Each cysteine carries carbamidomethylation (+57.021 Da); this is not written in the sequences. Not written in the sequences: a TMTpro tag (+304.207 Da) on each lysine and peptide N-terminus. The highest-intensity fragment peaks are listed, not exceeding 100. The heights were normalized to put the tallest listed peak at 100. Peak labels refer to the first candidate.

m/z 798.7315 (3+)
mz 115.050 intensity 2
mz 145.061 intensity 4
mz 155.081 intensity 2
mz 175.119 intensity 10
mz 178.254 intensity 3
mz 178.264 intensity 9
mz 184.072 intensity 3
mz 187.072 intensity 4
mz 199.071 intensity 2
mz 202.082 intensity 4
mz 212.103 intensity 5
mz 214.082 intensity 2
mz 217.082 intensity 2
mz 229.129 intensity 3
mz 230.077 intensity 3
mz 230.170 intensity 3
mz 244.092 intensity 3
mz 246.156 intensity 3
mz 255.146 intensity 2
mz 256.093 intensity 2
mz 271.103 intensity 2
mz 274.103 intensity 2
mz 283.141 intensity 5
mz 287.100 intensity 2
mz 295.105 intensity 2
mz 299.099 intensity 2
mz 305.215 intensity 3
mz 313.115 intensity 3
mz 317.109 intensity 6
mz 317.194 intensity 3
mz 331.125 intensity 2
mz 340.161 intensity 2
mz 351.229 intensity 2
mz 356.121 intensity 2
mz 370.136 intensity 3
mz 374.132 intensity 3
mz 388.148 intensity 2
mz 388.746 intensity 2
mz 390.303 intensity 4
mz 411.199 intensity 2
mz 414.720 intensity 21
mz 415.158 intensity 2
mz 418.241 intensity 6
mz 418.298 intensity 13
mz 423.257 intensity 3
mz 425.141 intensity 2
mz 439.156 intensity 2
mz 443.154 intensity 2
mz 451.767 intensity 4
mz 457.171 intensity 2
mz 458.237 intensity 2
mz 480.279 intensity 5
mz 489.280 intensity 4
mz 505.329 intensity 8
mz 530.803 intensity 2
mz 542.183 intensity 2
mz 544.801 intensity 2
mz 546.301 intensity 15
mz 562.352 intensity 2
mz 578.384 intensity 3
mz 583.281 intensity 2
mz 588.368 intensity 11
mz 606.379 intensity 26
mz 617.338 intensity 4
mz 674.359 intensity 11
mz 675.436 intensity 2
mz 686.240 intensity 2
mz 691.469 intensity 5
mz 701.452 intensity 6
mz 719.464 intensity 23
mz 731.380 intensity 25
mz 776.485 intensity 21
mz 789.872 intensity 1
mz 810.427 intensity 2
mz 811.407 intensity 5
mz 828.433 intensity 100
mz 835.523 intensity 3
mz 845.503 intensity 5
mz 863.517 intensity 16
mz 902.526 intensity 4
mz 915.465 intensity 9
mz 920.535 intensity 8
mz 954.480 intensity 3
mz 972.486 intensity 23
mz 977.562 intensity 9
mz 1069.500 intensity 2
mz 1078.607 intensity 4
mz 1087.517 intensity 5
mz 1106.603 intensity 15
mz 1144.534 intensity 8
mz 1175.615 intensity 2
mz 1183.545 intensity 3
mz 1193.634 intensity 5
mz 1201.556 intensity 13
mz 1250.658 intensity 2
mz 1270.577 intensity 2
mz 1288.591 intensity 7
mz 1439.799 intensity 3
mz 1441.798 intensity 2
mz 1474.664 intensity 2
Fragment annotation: 175.119 [y1 +R] | 246.156 [y2 +A] | 317.194 [y3 +A] | 418.241 [y4 +T] | 489.280 [y5 +A] | 546.301 [y6 +G] | 617.338 [y7 +A] | 674.359 [y8 +G] | 731.380 [y9 +G] | 828.433 [y10 +P] | 414.720 [y10^2] | 915.465 [y11 +S] | 458.237 [y11^2] | 972.486 [y12 +G] | 1087.517 [y13 +D] | 1144.534 [y14 +G] | 1201.556 [y15 +G] | 1288.591 [y16 +S] | 1474.664 [y18 +GE] | 418.298 [b1 +L] | 505.329 [b2 +S] | 606.379 [b3 +T] | 719.464 [b4 +L] | 776.485 [b5 +G] | 863.517 [b6 +S] | 920.535 [b7 +G] | 977.562 [b8 +G] | 1106.603 [b9 +E] | 1193.634 [b10 +S] | 1250.658 [b11 +G] | 229.129 [y2-NH3] | 810.427 [y10-H2O] | 811.407 [y10-NH3] | 954.480 [y12-H2O] | 1069.500 [y13-H2O] | 1183.545 [y15-H2O] | 1270.577 [y16-H2O] | 588.368 [b3-H2O] | 701.452 [b4-H2O] | 845.503 [b6-H2O] | 902.526 [b7-H2O] | 1175.615 [b10-H2O] | 390.303 [a1] | 578.384 [a3] | 691.469 [a4] | 835.523 [a6] | 1078.607 [a9] | 115.050 [int(GG)] | 145.061 [int(GS)] | 155.081 [int(PG)] | 184.072 [int(GSG-H2O)] | 187.072 [int(GE)] | 199.071 [int(ES-H2O)] | 202.082 [int(GSG)] | 212.103 [int(PGG)] | 217.082 [int(ES)] | 230.077 [int(GGD)] | 244.092 [int(GGE)] | 256.093 [int(GES-H2O)] | 274.103 [int(GES)] | 283.141 [int(PGGA)] | 287.100 [int(GGDG)] | 317.109 [int(SGGD)] | 331.125 [int(SGGE)] | 340.161 [int(PGGAG)] | 411.199 [int(PGGAGA)] | 305.215 [whole tag]
Possible identities: {"LSTLGSGGESGGDGSPGGAGATAAR": "99%"}
Formula: C90[13C]7H161N29[15N]2O39; Error: -0.7 ppm; Intensity explained: 87%; Backbone bonds with an ion: 24 of 24; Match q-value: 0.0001; From protein: Membrane-associated progesterone receptor component 2 (Pgrmc2, Q80UU9); Taxon: Mus musculus; Observed mass: 2393.173 Da

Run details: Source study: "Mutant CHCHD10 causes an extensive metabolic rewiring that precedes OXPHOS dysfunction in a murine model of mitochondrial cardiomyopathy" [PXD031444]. Sample origin: Mus musculus. The protease used was trypsin. Spectra were acquired by HCD fragmentation; the instrument was Orbitrap Fusion Lumos.